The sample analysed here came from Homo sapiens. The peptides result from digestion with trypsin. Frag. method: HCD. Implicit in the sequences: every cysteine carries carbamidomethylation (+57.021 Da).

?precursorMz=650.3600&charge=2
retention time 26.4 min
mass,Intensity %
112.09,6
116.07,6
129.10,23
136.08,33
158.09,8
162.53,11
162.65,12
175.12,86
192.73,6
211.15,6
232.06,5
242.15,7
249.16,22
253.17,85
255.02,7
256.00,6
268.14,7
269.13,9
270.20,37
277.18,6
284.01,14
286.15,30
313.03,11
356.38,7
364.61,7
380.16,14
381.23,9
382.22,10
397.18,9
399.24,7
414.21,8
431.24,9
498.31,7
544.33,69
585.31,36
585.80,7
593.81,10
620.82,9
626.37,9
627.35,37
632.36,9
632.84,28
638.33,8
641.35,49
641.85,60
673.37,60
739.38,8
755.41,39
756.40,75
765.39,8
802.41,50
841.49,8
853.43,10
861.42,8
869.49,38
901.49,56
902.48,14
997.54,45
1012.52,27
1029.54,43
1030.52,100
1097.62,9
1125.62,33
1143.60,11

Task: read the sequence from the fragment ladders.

A precursor at m/z 650.3600 with charge 2+ means a neutral mass of 1298.705 Da.

y ions, from the C-terminus, starting at water plus a proton (19.018):
y1 175.12: +156.10 = R
y3 431.24: +256.12 = a gap consistent with Q + Q
y4 544.33: +113.09 = L/I
y5 673.37: +129.04 = E
y6 802.41: +129.04 = E
y7 901.49: +99.08 = V
y8 1030.52: +129.03 = a gap consistent with E
Intact peptide (MH+) less the final y ion: 269.19 = a gap that may be L/I + R (this step gives no order)

With a proton (1.007) as the starting point, the b ladder from the N-terminus reads:
b2 270.20: +269.19 = a gap that may be L/I + R (this step gives no order)
b3 399.24: +129.04 = a gap consistent with E
b4 498.31: +99.07 = V
b5 627.35: +129.04 = E
b6 756.40: +129.05 = E
b7 869.49: +113.09 = L/I
b8 997.54: +128.05 = Q
b9 1125.62: +128.08 = Q
Delta mass, final b ion to full peptide (MH+ minus water): 156.08 = R

Sequence with mass gaps: (269.19 Da)(129.04 Da)VEELQQR. Read L as L or I.

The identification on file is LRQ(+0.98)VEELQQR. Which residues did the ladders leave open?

269.19: LR, 269.185 by calculation
129.04: Q(+0.98), 129.043 by calculation
The whole peptide comes to 1298.694 Da, against 1298.705 measured.

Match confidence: almost certain
Ion assignments: 112.09 R-NH3 immonium | 158.09 y1-NH3 | 175.12 y1 | 242.15 LQ internal | 253.17 b2-NH3 | 270.20 b2 | 286.15 y2-NH3 | 381.23 b3-H2O | 382.22 b3-NH3 | 399.24 b3 | 414.21 y3-NH3 | 431.24 y3 | 498.31 b4 | 544.33 y4 | 585.31 y9-NH3++ | 593.81 y9++ | 627.35 b5 | 641.35 prec-H2O++ | 641.85 prec-NH3++ | 673.37 y5 | 739.38 b6-NH3 | 756.40 b6 | 802.41 y6 | 869.49 b7 | 901.49 y7 | 997.54 b8 | 1012.52 y8-H2O | 1030.52 y8 | 1125.62 b9